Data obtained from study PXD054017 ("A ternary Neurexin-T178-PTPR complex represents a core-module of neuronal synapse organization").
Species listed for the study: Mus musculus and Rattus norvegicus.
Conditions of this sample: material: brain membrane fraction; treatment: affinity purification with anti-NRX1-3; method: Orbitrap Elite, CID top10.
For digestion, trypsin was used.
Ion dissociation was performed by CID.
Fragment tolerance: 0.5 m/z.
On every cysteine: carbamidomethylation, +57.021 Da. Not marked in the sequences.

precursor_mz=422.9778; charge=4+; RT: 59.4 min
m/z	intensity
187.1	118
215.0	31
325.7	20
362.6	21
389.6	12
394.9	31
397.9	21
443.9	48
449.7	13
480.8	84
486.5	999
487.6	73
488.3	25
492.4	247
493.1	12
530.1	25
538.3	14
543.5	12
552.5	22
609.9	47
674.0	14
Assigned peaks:
  538.3 y(4)
  394.9 y(6)++
  325.7 y(7)+++
  552.5 y(8)++
  609.9 y(9)++
  492.4 y(11)+++
  530.1 y(12)+++
  215.0 b(2)
  486.5 y(11)-H2O+++
  187.1 a(2)
Peptide call: TIQQDEWHLLHLR
ID confidence: 0.99
Mods: none
Formula: C76H117N23O21
Monoisotopic mass: 1687.8794 Da
Precursor mass error: +1.6 ppm
Bonds covered: 7 of 12
Source protein: Transmembrane protein 178A (Tmem178a, Q9CZ16)
Measured neutral mass: 1687.882 Da
Residues the ladder does not order: H8-L9, L10-R13